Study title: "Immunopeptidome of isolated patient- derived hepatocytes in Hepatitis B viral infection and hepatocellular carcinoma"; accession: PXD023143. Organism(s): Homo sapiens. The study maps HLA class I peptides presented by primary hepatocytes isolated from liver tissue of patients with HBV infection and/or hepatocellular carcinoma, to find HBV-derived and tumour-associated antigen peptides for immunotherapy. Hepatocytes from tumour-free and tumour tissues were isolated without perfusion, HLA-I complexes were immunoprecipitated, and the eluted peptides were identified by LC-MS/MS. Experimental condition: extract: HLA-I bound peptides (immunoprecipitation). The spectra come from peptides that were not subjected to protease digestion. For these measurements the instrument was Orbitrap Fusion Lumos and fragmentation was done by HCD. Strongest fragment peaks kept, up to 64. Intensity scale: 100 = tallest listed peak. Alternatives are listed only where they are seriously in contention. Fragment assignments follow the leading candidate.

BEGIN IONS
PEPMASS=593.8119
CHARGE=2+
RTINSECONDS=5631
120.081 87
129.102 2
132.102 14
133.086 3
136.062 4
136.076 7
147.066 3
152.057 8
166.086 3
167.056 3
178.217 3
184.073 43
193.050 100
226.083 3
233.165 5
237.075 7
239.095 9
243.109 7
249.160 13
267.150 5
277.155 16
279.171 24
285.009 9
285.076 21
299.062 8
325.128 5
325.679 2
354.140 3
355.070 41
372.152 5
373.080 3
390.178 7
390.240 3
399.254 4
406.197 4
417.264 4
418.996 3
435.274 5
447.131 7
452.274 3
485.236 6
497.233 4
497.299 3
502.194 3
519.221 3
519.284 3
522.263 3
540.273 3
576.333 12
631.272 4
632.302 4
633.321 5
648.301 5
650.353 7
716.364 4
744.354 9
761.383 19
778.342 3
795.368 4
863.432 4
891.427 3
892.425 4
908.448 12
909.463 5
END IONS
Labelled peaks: 120.081 F immonium; 132.102 y1+; 136.076 Y immonium; 249.160 a2+; 277.155 b2+; 279.171 y2+; 354.140 int ENQ-H2O; 372.152 int ENQ; 390.178 int NQF; 390.240 b3+; 406.197 int YIE; 485.236 int IENQ; 519.221 int ENQF; 519.284 b4+; 633.321 b5+; 744.354 b6-NH3+; 761.383 b6+; 891.427 b7-NH3+; 908.448 b7+
Proposed peptide: IYIENQFFI
Probability: 60%
Competing matches: LYIENQFFI, 35%
Neutral mass: 1185.609 Da